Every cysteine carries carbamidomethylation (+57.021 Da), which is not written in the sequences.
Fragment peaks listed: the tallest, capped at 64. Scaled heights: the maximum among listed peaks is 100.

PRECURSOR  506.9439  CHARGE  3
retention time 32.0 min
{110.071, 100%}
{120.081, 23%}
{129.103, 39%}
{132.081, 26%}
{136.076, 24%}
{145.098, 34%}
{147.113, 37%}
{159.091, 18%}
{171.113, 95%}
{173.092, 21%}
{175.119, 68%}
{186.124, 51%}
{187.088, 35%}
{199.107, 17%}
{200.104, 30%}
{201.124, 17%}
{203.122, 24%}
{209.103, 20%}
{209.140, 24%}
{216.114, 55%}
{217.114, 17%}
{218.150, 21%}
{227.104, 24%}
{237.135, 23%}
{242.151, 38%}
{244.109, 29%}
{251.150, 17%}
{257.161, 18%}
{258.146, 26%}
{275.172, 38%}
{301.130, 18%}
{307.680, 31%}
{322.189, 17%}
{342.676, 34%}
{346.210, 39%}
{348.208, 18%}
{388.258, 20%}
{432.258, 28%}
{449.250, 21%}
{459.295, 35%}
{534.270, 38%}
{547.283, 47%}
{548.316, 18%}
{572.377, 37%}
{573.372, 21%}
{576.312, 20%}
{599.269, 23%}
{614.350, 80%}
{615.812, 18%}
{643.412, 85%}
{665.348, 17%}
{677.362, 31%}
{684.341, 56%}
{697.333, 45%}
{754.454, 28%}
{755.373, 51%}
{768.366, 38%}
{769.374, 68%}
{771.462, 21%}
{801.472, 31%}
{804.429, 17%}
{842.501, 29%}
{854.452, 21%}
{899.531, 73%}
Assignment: TVTKSPTVPEFQGK (prob. 60%)
Measured neutral mass: 1517.810 Da
Fragment ions:
- 120.081: imm(F)
- 129.103: y1-18
- 147.113: y1
- 186.124: y2-18
- 201.124: b2
- 307.680: b6^2+
- 614.350: b6
- 804.429: y7

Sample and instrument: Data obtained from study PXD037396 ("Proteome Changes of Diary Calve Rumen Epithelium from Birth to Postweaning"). Organism: Bos taurus. Sample conditions: strain: Holstein; material: rumen epithelium. The protease used was trypsin. Acquired on Q Exactive HF with HCD.